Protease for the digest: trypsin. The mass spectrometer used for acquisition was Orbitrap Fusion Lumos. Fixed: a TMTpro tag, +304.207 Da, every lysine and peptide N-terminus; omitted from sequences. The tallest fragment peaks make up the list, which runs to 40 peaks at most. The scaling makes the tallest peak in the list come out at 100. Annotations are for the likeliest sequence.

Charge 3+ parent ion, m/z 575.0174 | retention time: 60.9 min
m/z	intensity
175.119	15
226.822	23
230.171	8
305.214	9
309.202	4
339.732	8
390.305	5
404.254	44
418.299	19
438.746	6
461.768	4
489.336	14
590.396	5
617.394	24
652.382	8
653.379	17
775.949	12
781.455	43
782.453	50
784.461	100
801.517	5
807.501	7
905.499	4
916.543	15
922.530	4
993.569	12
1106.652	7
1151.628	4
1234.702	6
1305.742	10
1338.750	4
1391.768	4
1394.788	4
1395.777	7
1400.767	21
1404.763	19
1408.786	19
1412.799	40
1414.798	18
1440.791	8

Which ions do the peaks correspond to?
mz,ion
175.12,y(1)
305.21,whole tag
339.73,y(3)++
390.31,a(1)
404.25,y(4)++
418.30,b(1)
461.77,y(5)++
489.34,b(2)
590.40,y(2)-NH3
617.39,b(3)
653.38,y(9)++
801.52,b(5)
807.50,y(4)
905.50,y(5)-NH3
916.54,b(6)
922.53,y(5)
993.57,y(6)
1106.65,y(7)
1234.70,y(8)
1305.74,y(9)

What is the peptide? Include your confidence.
LAQLADEAKR [near certain, 99%]

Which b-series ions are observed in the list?
b1, b2, b3, b5 and b6.

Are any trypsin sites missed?
The peptide has 1, after K9.